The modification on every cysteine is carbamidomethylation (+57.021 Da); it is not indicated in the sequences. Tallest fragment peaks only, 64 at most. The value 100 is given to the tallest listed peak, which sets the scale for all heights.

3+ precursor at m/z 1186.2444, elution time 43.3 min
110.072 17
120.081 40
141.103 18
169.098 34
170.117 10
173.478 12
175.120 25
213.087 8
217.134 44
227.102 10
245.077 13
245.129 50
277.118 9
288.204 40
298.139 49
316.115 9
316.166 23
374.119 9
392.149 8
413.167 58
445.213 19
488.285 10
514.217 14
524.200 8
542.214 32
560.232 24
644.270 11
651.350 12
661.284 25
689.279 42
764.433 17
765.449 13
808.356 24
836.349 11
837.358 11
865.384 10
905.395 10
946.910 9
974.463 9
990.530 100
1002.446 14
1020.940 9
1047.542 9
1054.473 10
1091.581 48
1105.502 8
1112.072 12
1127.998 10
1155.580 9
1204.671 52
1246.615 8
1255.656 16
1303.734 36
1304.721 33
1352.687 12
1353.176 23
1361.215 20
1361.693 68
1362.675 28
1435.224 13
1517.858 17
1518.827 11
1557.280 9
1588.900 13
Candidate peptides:
  FPAEDEFPDLSSHNNHMAK(+86.04)VLTPELYAELR | good
Modifications: hydroxyisobutyrylation on K19
Elemental formula: C159H238N40O51S
Error: +3.7 ppm
Backbone bonds with an ion: 17 of 29
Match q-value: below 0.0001
Source protein: Creatine kinase B-type (Ckb, Q04447)
Taxon: Mus musculus
Precursor neutral mass: 3555.711 Da
Stretches of unproven order: F1-P2, P8-M17, P23-E24, A27-E28
Matched peaks: {"y1": 175.120, "y2": 288.204, "y4": 488.285, "y5": 651.350, "y6": 764.433, "y8": 990.530, "y9": 1091.581, "y10": 1204.671, "y11": 1303.734, "y12": 1517.858, "y13": 1588.900, "b2": 245.129, "b3": 316.166, "b4": 445.213, "b5": 560.232, "b6": 689.279, "b7": 836.349, "y23-NH3^2": 1352.687, "a2": 217.134, "a6": 661.284, "a7": 808.356, "internal PA-CO": 141.103, "internal PA": 169.098, "internal PD": 213.087, "internal PE": 227.102, "internal ED": 245.077, "internal EF": 277.118, "internal PAE": 298.139, "internal AED": 316.115, "internal EDE": 374.119, "internal DEF": 392.149, "internal PAED": 413.167, "internal PAEDE": 542.214, "Imm-H": 110.072, "Imm-F": 120.081, "b7 M+1": 837.358}

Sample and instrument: Source species: Mus musculus. Protease for the digest: trypsin. Mass spectrometer Q Exactive Plus, fragmentation HCD.